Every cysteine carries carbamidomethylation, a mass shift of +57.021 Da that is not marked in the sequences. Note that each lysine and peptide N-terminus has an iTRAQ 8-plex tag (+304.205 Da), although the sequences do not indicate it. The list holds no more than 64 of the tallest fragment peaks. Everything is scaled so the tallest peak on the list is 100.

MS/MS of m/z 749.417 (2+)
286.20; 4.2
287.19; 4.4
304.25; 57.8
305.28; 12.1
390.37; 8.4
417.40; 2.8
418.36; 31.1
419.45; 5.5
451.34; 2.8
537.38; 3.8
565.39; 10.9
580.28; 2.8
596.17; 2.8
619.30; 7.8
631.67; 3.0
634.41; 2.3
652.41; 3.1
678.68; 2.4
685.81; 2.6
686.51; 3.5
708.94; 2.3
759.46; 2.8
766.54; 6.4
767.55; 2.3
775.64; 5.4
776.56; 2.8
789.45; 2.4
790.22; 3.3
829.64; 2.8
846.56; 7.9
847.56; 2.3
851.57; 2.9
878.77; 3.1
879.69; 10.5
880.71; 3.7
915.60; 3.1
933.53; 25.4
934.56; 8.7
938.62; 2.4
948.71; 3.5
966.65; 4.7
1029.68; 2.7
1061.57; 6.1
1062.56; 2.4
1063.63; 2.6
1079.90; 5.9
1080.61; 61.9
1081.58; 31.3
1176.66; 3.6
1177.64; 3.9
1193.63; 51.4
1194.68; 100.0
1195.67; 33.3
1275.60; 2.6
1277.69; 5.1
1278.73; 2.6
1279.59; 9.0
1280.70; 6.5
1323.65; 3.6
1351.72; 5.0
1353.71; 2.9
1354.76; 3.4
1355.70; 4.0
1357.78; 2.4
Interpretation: IFSNLSLDER [99%]
Theoretical neutral mass: 1496.8142 Da | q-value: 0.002 | From protein: F-box and leucine-rich repeat protein 17 (Fbxl17, A0ABK0KYW3) | Precursor neutral mass: 1496.819 Da
Fragment matches:
ion	m/z
y2-H2O	286.20
y2-NH3	287.19
y2	304.25
a1	390.37
b1	418.36
a2	537.38
b2	565.39
y5	619.30
b3-H2O	634.41
b3	652.41
b4	766.54
b4 M+1	767.55
y7	846.56
y7 M+1	847.56
a5	851.57
b5	879.69
b5 M+1	880.71
y8-H2O	915.60
y8	933.53
y8 M+1	934.56
a6	938.62
b6-H2O	948.71
b6	966.65
b7-H2O	1061.57
y9-NH3	1063.63
b7	1079.90
y9	1080.61
y9 M+1	1081.58
b8-H2O	1176.66
b8-NH3	1177.64
b8	1194.68
b8 M+1	1195.67
b9	1323.65

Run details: Organism: Rattus rattus. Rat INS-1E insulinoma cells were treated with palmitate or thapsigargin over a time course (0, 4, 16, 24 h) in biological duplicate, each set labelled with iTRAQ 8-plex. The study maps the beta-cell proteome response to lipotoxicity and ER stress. Sample conditions: material: INS-1E insulinoma cells; strain: INS-1E. enzyme=trypsin. MS/MS on LTQ Orbitrap Velos, fragmentation by CID. Fragment masses are of low resolution, good to about 0.5 m/z.